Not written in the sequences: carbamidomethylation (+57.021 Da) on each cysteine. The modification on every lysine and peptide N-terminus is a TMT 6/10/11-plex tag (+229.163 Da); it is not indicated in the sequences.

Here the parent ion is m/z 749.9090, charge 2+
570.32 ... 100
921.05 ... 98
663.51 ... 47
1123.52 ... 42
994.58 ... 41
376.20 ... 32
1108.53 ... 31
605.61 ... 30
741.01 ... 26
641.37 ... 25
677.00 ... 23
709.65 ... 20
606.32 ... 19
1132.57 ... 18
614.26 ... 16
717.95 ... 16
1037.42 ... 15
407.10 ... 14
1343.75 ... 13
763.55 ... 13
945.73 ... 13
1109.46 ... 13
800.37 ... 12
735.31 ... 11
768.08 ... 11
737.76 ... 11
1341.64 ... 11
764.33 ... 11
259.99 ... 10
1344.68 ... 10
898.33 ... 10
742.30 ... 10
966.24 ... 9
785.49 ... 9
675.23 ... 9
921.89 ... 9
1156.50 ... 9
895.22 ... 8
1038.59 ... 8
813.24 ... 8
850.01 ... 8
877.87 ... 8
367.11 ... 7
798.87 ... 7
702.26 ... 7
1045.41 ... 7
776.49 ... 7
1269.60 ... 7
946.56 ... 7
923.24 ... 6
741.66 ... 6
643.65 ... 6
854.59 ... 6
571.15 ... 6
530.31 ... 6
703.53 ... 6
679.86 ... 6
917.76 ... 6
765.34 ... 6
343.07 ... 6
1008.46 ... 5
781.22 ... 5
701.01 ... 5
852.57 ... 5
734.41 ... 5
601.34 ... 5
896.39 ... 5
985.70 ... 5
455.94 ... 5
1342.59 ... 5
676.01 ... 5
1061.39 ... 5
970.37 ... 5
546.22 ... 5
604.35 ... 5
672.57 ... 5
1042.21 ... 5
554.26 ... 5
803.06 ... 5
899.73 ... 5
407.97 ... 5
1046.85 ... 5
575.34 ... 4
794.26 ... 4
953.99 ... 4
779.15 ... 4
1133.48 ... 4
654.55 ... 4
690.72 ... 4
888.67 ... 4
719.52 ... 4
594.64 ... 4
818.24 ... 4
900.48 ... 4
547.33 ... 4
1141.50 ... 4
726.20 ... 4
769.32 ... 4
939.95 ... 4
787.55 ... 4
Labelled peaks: 376.20 [y1] | 604.35 [y3] | 735.31 [y4] | 898.33 [y5] | 1045.41 [y6] | 1132.57 [y7] | 367.11 [b1] | 601.34 [b3] | 895.22 [b5] | 1008.46 [b6] | 1123.52 [b7] | 741.01 [precursor-H2O 2+] | 896.39 [b5 13C] | 1133.48 [y7 13C]
Interpretation: HSFYMLDK
Confidence in the match: 90%
Modified residues: only the fixed ones
Elemental formula: C64[13C]8H109N13[15N]2O17S
Calculated mass: 1497.8056 Da
Precursor error: -1.4 ppm
Explained intensity: 16%
Backbone bonds with an ion: 7 of 7
From protein: Integrin alpha-1 (ITGA1, P56199)
Precursor neutral mass: 1497.803 Da
Order not fixed by the main ion series: none

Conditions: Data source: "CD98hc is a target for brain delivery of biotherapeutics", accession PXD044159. Source species: Homo sapiens. Protease used: trypsin. The instrument in this experiment was Orbitrap Fusion; ions were fragmented by CID. Fragment m/z values are accurate only to about 0.5.